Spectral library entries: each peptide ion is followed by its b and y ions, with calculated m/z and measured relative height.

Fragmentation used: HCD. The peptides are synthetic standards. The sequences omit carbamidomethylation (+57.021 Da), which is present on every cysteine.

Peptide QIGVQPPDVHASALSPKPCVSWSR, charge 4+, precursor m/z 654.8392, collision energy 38
Peak: 175.119 / 0.160 [y1]
Peak: 242.150 / 0.090 [b2]
Peak: 262.151 / 0.030 [y2]
Peak: 299.171 / 0.070 [b3]
Peak: 398.240 / 0.040 [b4]
Peak: 446.211 / 0.210 [y7++]
Peak: 448.230 / 0.070 [y3]
Peak: 492.254 / 0.040 [y13+++]
Peak: 510.258 / 0.030 [y8++]
Peak: 535.262 / 0.130 [y4]
Peak: 558.785 / 0.060 [y9++]
Peak: 561.619 / 0.040 [y15+++]
Peak: 571.801 / 0.010 [b11++]
Peak: 594.642 / 0.020 [y16+++]
Peak: 602.301 / 0.040 [y10++]
Peak: 634.331 / 0.150 [y5]
Peak: 665.335 / 0.070 [y18+++]
Peak: 694.361 / 0.030 [y12++]
Peak: 697.686 / 0.070 [y19+++]
Peak: 737.877 / 0.070 [y13++]
Peak: 773.396 / 0.100 [y14++]
Peak: 792.402 / 0.030 [y22+++]
Peak: 794.361 / 0.180 [y6]
Peak: 841.925 / 0.080 [y15++]
Peak: 891.414 / 1.000 [y7]
Peak: 997.499 / 0.050 [y18++]
Peak: 1019.509 / 0.060 [y8]
Peak: 1046.026 / 0.070 [y19++]
Peak: 1116.562 / 0.230 [y9]
Peak: 1203.594 / 0.120 [y10]
Peak: 1316.678 / 0.060 [y11]
Peak: 1387.715 / 0.030 [y12]
Peak: 1474.747 / 0.060 [y13]
Peak: 1545.784 / 0.030 [y14]

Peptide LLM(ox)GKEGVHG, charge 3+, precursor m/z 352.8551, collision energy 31
Peak: 213.098 / 1.000 [y2]
Peak: 227.175 / 0.070 [b2]
Peak: 312.167 / 0.060 [y3]
Peak: 313.666 / 0.060 [y6++]
Peak: 342.177 / 0.180 [y7++]
Peak: 369.188 / 0.240 [y4]
Peak: 415.695 / 0.750 [y8++]
Peak: 431.232 / 0.050 [b4]
Peak: 472.237 / 0.440 [y9++]
Peak: 498.231 / 0.310 [y5]
Peak: 626.326 / 0.110 [y6]
Peak: 683.347 / 0.670 [y7]
Peak: 745.391 / 0.020 [b7]
Peak: 830.383 / 0.090 [y8]

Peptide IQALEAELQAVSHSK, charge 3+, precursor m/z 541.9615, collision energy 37
Peak: 147.113 / 0.060 [y1]
Peak: 229.622 / 0.010 [y4++]
Peak: 234.145 / 0.320 [y2]
Peak: 242.150 / 0.910 [b2]
Peak: 279.156 / 0.030 [y5++]
Peak: 313.187 / 0.620 [b3]
Peak: 314.674 / 0.030 [y6++]
Peak: 371.204 / 0.520 [y3]
Peak: 378.704 / 0.030 [y7++]
Peak: 426.271 / 0.080 [b4]
Peak: 435.246 / 0.060 [y8++]
Peak: 458.236 / 0.980 [y4]
Peak: 499.767 / 0.020 [y9++]
Peak: 535.285 / 0.060 [y10++]
Peak: 555.314 / 0.110 [b5]
Peak: 557.304 / 0.500 [y5]
Peak: 599.807 / 0.050 [y11++]
Peak: 626.351 / 0.110 [b6]
Peak: 628.341 / 1.000 [y6]
Peak: 656.349 / 0.030 [y12++]
Peak: 691.867 / 0.020 [y13++]
Peak: 739.386 / 0.460 [b14++]
Peak: 755.393 / 0.170 [b7]
Peak: 756.400 / 0.420 [y7]
Peak: 869.484 / 0.310 [y8]
Peak: 998.527 / 0.170 [y9]
Peak: 1069.564 / 0.230 [y10]
Peak: 1198.606 / 0.140 [y11]
Peak: 1311.690 / 0.030 [y12]

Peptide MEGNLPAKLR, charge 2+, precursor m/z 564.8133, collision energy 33
Peak: 175.119 / 0.090 [y1]
Peak: 261.090 / 0.220 [b2]
Peak: 288.203 / 0.040 [y2]
Peak: 292.698 / 0.050 [y5++]
Peak: 318.112 / 0.050 [b3]
Peak: 349.240 / 0.020 [y6++]
Peak: 406.261 / 0.020 [y7++]
Peak: 416.298 / 0.020 [y3]
Peak: 432.155 / 0.110 [b4]
Peak: 434.772 / 0.170 [y8++]
Peak: 487.335 / 0.040 [y4]
Peak: 499.293 / 0.120 [y9++]
Peak: 545.239 / 0.070 [b5]
Peak: 584.388 / 1.000 [y5]
Peak: 697.472 / 0.130 [y6]
Peak: 811.515 / 0.070 [y7]
Peak: 868.536 / 0.460 [y8]
Peak: 997.579 / 0.120 [y9]

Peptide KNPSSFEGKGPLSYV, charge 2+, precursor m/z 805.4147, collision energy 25
Peak: 118.086 / 0.043 [y1]
Peak: 243.145 / 0.768 [b2]
Peak: 281.150 / 0.203 [y2]
Peak: 340.198 / 0.043 [b3]
Peak: 368.182 / 0.116 [y3]
Peak: 427.230 / 0.116 [b4]
Peak: 514.262 / 0.130 [b5]
Peak: 578.318 / 0.174 [y5]
Peak: 621.828 / 0.522 [b12++]
Peak: 635.340 / 0.319 [y6]
Peak: 635.819 / 0.043 [y12++]
Peak: 661.330 / 0.174 [b6]
Peak: 665.344 / 0.464 [b13++]
Peak: 684.346 / 0.667 [y13++]
Peak: 741.367 / 0.435 [y14++]
Peak: 746.875 / 1.000 [b14++]
Peak: 790.373 / 0.420 [b7]
Peak: 820.456 / 0.391 [y8]
Peak: 847.394 / 0.072 [b8]
Peak: 949.499 / 0.203 [y9]
Peak: 975.489 / 0.319 [b9]
Peak: 1032.511 / 0.101 [b10]
Peak: 1096.567 / 0.159 [y10]
Peak: 1183.599 / 0.188 [y11]
Peak: 1270.631 / 0.087 [y12]
Peak: 1367.684 / 0.913 [y13]
Peak: 1481.727 / 0.087 [y14]

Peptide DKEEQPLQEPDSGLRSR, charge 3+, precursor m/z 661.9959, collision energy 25
Peak: 244.129 / 0.130 [b2]
Peak: 338.198 / 0.280 [y6++]
Peak: 373.172 / 0.100 [b3]
Peak: 444.238 / 0.170 [y8++]
Peak: 502.214 / 0.100 [b4]
Peak: 508.760 / 0.040 [y9++]
Peak: 572.789 / 0.050 [y10++]
Peak: 629.331 / 0.030 [y11++]
Peak: 630.273 / 0.120 [b5]
Peak: 675.390 / 0.030 [y6]
Peak: 677.857 / 1.000 [y12++]
Peak: 741.887 / 0.240 [y13++]
Peak: 806.408 / 0.350 [y14++]
Peak: 840.410 / 0.020 [b7]
Peak: 870.929 / 0.610 [y15++]
Peak: 887.469 / 0.020 [y8]
Peak: 1097.511 / 0.030 [b9]
Peak: 1309.591 / 0.020 [b11]

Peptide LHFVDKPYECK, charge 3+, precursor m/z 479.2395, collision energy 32
Peak: 147.113 / 0.420 [y1]
Peak: 251.150 / 1.000 [b2]
Peak: 307.143 / 0.370 [y2]
Peak: 348.655 / 0.460 [y5++]
Peak: 398.219 / 0.330 [b3]
Peak: 412.702 / 0.070 [y6++]
Peak: 436.186 / 0.140 [y3]
Peak: 470.216 / 0.060 [y7++]
Peak: 497.287 / 0.040 [b4]
Peak: 519.750 / 0.100 [y8++]
Peak: 593.284 / 0.370 [y9++]
Peak: 599.249 / 0.250 [y4]
Peak: 612.314 / 0.070 [b5]
Peak: 661.814 / 0.080 [y10++]
Peak: 696.302 / 0.580 [y5]
Peak: 740.409 / 0.020 [b6]
Peak: 824.397 / 0.060 [y6]
Peak: 939.424 / 0.160 [y7]
Peak: 1038.492 / 0.040 [y8]

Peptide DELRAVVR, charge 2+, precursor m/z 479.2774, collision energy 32
Peak: 175.119 / 0.550 [y1]
Peak: 245.077 / 0.200 [b2]
Peak: 274.187 / 0.060 [y2]
Peak: 293.153 / 0.010 [b5++]
Peak: 357.243 / 1.000 [y6++]
Peak: 358.161 / 0.020 [b3]
Peak: 373.256 / 0.060 [y3]
Peak: 421.764 / 0.870 [y7++]
Peak: 444.293 / 0.240 [y4]
Peak: 514.262 / 0.050 [b4]
Peak: 585.299 / 0.070 [b5]
Peak: 684.367 / 0.250 [b6]
Peak: 783.436 / 0.240 [b7]

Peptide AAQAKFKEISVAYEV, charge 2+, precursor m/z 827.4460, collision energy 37
Peak: 118.086 / 0.070 [y1]
Peak: 136.074 / 1.000 [Imm-Y]
Peak: 143.081 / 0.470 [b2]
Peak: 247.129 / 0.110 [y2]
Peak: 271.140 / 0.740 [b3]
Peak: 342.177 / 0.440 [b4]
Peak: 410.192 / 0.060 [y3]
Peak: 437.743 / 0.030 [b8++]
Peak: 470.272 / 0.150 [b5]
Peak: 494.285 / 0.070 [b9++]
Peak: 537.801 / 0.060 [b10++]
Peak: 587.335 / 0.030 [b11++]
Peak: 617.341 / 0.280 [b6]
Peak: 622.854 / 0.040 [b12++]
Peak: 704.385 / 0.060 [b13++]
Peak: 745.436 / 0.070 [b7]
Peak: 874.478 / 0.170 [b8]
Peak: 987.562 / 0.120 [b9]
Peak: 1074.594 / 0.060 [b10]
Peak: 1173.663 / 0.050 [b11]
Peak: 1244.700 / 0.060 [b12]

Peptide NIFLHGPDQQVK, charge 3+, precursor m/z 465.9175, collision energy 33
Peak: 147.113 / 0.230 [y1]
Peak: 228.134 / 0.120 [b2]
Peak: 246.181 / 0.110 [y2]
Peak: 357.693 / 0.080 [y6++]
Peak: 374.240 / 0.050 [y3]
Peak: 375.203 / 0.020 [b3]
Peak: 386.203 / 0.040 [y7++]
Peak: 390.214 / 0.040 [b7++]
Peak: 454.733 / 1.000 [y8++]
Peak: 502.298 / 0.120 [y4]
Peak: 511.275 / 0.240 [y9++]
Peak: 584.809 / 0.250 [y10++]
Peak: 617.325 / 0.080 [y5]
Peak: 641.351 / 0.030 [y11++]
Peak: 714.378 / 0.160 [y6]
Peak: 771.400 / 0.460 [y7]
Peak: 908.458 / 0.100 [y8]
Peak: 1022.505 / 0.020 [b9]